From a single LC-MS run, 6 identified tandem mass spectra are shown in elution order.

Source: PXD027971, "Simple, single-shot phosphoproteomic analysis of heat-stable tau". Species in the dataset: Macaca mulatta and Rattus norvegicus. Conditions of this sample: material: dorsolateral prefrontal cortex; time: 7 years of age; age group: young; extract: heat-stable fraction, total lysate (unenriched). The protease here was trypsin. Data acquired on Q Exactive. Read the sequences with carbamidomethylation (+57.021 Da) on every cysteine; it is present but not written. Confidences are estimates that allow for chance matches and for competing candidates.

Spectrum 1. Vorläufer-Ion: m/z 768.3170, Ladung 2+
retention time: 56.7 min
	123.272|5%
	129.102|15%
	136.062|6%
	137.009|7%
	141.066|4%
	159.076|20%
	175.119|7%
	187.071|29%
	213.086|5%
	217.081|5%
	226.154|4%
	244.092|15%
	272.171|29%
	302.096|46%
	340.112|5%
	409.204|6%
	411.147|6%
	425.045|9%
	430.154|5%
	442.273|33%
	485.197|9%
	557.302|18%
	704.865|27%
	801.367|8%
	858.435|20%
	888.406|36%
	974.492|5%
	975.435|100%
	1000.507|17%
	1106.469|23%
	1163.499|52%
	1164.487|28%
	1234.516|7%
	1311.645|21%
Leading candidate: GEDAGMSSEDDGLPR (almost certain, 99%)
PTMs: none
Precursor mass error: -0.7 ppm
Bond coverage: 11 of 14
Peak labels:
159.076  a2
175.119  y1
187.071  b2
217.081  SE internal
244.092  DAG internal
272.171  y2
302.096  b3
430.154  b5
442.273  y4
557.302  y5
801.367  y7
888.406  y8
975.435  y9
1106.469  y10
1163.499  y11
1234.516  y12

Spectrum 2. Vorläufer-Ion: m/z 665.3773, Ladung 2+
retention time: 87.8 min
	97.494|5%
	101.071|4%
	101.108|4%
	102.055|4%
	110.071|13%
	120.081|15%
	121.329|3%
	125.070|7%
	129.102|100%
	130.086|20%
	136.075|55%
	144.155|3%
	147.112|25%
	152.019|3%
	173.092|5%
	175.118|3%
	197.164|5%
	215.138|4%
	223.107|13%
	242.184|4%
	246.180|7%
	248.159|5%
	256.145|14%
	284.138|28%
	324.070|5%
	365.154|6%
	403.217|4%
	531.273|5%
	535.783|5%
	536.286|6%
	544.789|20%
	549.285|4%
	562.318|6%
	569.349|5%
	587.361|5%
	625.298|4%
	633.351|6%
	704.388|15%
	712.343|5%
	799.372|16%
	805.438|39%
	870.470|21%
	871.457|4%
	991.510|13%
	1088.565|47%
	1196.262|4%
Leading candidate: KIPWTAASSQLK (almost certain, 99%)
PTMs: none
Precursor mass error: -3.9 ppm
Bond coverage: 8 of 11
Peak labels:
101.071  Q immonium
101.108  a1
129.102  y1-18
130.086  y1-17
147.112  y1
242.184  b2
403.217  y8^2+
535.783  b10^2+
536.286  y10-17^2+
544.789  y10^2+
562.318  y5
633.351  y6
704.388  y7
805.438  y8
991.510  y9
1088.565  y10

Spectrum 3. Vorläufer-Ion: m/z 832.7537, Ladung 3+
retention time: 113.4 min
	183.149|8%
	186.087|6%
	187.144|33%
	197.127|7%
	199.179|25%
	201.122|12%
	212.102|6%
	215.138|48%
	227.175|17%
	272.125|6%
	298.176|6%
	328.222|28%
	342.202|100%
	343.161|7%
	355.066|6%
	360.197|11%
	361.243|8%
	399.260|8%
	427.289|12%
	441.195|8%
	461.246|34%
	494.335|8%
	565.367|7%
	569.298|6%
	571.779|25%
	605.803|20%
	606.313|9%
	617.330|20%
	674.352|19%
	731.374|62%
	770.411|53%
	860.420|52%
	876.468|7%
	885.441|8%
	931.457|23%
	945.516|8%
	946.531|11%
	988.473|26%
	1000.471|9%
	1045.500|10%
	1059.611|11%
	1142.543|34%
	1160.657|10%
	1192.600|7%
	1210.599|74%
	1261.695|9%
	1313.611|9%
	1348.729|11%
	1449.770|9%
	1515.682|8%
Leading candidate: TLLLAAAEGAAGGSGGGPGGAEGGGVTGGAR (highly likely, 90%)
PTMs: none
Precursor mass error: +1.1 ppm
Bond coverage: 13 of 30
Protein: Proline rich 36 (PRR36, F7AVI8)
Location: 1244-1274
Peak labels:
186.087  AGG internal
187.144  a2
197.127  b2-18
199.179  LL-28 internal
201.122  VT internal
212.102  GGP internal
215.138  b2
227.175  LL internal
272.125  AAE internal
328.222  b3
343.161  AAAE internal
360.197  y4
461.246  y5
494.335  b5-18
565.367  b6-18
571.779  y14^2+
617.330  y7
674.352  y8
731.374  y9
860.420  y10
931.457  y11
988.473  y12
1045.500  y13
1142.543  y14
1313.611  y17

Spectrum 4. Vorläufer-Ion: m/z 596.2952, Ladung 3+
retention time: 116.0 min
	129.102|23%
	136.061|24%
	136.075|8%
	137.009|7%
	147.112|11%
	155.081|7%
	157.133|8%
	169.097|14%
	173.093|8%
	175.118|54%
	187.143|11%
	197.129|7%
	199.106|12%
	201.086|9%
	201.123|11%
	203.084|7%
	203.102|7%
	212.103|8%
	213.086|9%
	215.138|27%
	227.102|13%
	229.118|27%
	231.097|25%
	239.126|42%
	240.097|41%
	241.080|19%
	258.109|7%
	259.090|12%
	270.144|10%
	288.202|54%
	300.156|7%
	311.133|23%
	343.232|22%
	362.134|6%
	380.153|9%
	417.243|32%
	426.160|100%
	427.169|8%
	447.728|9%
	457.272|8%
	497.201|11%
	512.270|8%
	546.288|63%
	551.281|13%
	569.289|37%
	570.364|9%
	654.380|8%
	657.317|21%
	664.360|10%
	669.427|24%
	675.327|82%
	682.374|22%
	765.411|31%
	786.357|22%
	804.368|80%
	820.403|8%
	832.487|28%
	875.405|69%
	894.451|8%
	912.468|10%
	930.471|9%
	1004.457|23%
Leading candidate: TPAIEGLTEAEEEELR (almost certain, 99%)
PTMs: none
Precursor mass error: +0.3 ppm
Bond coverage: 13 of 15
Peak labels:
169.097  PA internal
173.093  EA-28 internal
175.118  y1
187.143  LT-28 internal
197.129  LT-18 internal
199.106  b2
201.086  EA internal
203.102  TE-28 internal
213.086  TE-18 internal
215.138  LT internal
231.097  TE internal
241.080  EE-18 internal
259.090  EE internal
270.144  b3
288.202  y2
300.156  IEG internal
417.243  y3
512.270  b5
546.288  y4
551.281  b6-18
569.289  b6
654.380  a7
657.317  y5-18
664.360  b7-18
675.327  y5
682.374  b7
765.411  b8-18
786.357  y6-18
804.368  y6
875.405  y7
894.451  b9-18
912.468  b9
1004.457  y8

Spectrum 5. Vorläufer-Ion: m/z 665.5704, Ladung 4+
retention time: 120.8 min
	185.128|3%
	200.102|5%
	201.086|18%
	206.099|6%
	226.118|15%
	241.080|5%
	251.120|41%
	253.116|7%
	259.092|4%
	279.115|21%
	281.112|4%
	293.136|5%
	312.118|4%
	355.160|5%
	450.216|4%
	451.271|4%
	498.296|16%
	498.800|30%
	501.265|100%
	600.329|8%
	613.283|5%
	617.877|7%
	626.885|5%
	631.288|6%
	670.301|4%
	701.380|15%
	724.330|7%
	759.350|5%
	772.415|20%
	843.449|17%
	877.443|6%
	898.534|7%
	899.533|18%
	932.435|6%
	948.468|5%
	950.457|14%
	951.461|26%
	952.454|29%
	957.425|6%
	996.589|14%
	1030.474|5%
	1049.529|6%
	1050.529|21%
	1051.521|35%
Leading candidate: IGTETEGAESAQAEAEELAATVPQEK (highly likely, 90%)
PTMs: none
Precursor mass error: +0.6 ppm
Bond coverage: 7 of 25
Peak labels:
355.160  PQE internal
501.265  y4
600.329  y5
613.283  b6-18
631.288  b6
670.301  b7-18
701.380  y6
759.350  b8
772.415  y7
843.449  y8
877.443  y17-18^2+
957.425  b10-18

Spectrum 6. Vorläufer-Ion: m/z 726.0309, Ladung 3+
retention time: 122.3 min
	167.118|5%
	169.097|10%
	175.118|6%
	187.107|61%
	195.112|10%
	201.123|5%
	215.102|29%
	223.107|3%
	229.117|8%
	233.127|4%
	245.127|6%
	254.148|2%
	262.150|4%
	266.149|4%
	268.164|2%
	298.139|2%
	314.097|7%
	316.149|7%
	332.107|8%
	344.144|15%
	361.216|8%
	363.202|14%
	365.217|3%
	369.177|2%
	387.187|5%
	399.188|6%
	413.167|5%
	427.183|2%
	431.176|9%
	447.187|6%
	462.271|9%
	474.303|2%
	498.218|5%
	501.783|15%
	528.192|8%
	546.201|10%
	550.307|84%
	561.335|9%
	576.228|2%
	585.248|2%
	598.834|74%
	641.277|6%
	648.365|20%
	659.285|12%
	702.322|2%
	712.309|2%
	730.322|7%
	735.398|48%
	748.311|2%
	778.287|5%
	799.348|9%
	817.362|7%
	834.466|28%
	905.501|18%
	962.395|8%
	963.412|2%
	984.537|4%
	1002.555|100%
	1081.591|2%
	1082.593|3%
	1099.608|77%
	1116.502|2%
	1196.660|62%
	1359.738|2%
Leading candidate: DVESDLASYPPPAVSSSLVSR (almost certain, 99%)
PTMs: none
Precursor mass error: +0.6 ppm
Bond coverage: 19 of 20
Peak labels:
167.118  PP-28 internal
169.097  PA internal
175.118  y1
187.107  a2
195.112  PP internal
201.123  SL internal
215.102  b2
229.117  VE internal
245.127  y2-17
262.150  y2
266.149  PPA internal
268.164  PAV internal
314.097  ESD-18 internal
316.149  a3
332.107  ESD internal
344.144  b3
361.216  y3
363.202  PPPA internal
365.217  PPAV internal
387.187  SDLA internal
413.167  b4-18
431.176  b4
462.271  PPPAV internal
474.303  y4
501.783  y10^2+
528.192  b5-18
546.201  b5
550.307  y11^2+
561.335  y5
598.834  y12^2+
641.277  b6-18
648.365  y6
659.285  b6
712.309  b7-18
730.322  b7
735.398  y7
799.348  b8-18
817.362  b8
834.466  y8
905.501  y9
984.537  y10-18
1002.555  y10
1081.591  y11-18
1082.593  y11-18 isotope
1099.608  y11
1196.660  y12